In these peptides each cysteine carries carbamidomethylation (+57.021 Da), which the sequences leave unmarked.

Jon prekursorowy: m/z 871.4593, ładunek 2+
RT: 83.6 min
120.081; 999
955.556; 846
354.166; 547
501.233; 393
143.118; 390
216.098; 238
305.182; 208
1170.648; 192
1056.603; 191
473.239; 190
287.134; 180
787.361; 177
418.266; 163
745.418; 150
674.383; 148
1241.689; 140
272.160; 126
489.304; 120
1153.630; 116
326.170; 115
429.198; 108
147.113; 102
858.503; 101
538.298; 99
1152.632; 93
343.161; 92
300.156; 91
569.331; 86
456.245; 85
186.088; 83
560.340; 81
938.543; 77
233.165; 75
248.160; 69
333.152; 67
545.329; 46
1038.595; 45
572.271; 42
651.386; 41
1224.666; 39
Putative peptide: [Gln->pyro-Glu]-QELFANTPLANAALGTK, 99%
Mods: cyclisation to pyroglutamate on the N-terminus; Chemical formula: C78H124N20O25; Theoretical neutral mass: 1740.9046 Da; Mass error: -0.3 ppm; Explained intensity: 84%; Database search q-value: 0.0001; Protein: Non-peptidase homolog YmxG (ymxG, O25371); Organism: Helicobacter pylori; Measured neutral mass: 1740.904 Da; Residues the ladder does not order: Q1-L3
Labelled peaks:
* 120.08 = F immonium
* 147.11 = y1
* 186.09 = internal-AN
* 216.10 = internal-NT
* 248.16 = y2
* 272.16 = internal-LGT
* 287.13 = internal-ANT
* 305.18 = y3
* 326.17 = a3
* 354.17 = b3
* 418.27 = y4
* 473.24 = a4
* 489.30 = y5
* 501.23 = b4
* 538.30 = internal-PLANAA
* 560.34 = y6
* 572.27 = b5
* 674.38 = y7
* 745.42 = y8
* 787.36 = b7
* 858.50 = y9
* 955.56 = y10
* 1038.60 = y11-18
* 1056.60 = y11
* 1152.63 = y12-18
* 1153.63 = y12-17
* 1170.65 = y12
* 1224.67 = y13-17
* 1241.69 = y13

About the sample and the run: Sample details: organism: Helicobacter pylori. The peptides result from digestion with trypsin.